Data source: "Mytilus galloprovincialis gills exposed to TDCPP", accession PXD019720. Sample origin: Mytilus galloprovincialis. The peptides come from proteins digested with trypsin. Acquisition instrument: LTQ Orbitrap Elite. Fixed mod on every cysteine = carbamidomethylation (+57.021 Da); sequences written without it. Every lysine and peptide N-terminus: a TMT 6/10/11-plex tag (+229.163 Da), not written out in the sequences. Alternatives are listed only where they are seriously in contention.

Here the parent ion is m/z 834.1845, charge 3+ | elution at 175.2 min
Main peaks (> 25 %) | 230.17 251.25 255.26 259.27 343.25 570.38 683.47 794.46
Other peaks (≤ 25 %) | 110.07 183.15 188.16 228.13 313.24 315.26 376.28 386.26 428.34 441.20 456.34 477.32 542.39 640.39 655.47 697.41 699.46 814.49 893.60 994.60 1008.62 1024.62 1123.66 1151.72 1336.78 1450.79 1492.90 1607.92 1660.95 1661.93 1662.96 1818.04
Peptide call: ILNIPIN(+0.98)DIIKPGYTK
Confidence in the match: 99%
Modifications: deamidation on N7
Chemical formula: C109[13C]12H201N22[15N]3O30
Calculated monoisotopic mass: 2499.5285 Da
Error: +1.3 ppm
Intensity explained: 61%
Bond coverage: 13 of 15
Observed mass: 2499.532 Da
Fragment annotation: {"int. LN": 228.13, "cleaved tag": 230.17, "a1": 315.26, "b1": 343.25, "y1": 376.28, "a2": 428.34, "int. PIN(+0.98)D": 441.20, "b2": 456.34, "y2": 477.32, "a3": 542.39, "b3": 570.38, "y3": 640.39, "a4": 655.47, "b4": 683.47, "y4": 697.41, "int. DIIK": 699.46, "y5": 794.46, "b6": 893.60, "b7": 1008.62, "b8": 1123.66, "y6": 1151.72, "y9": 1492.90}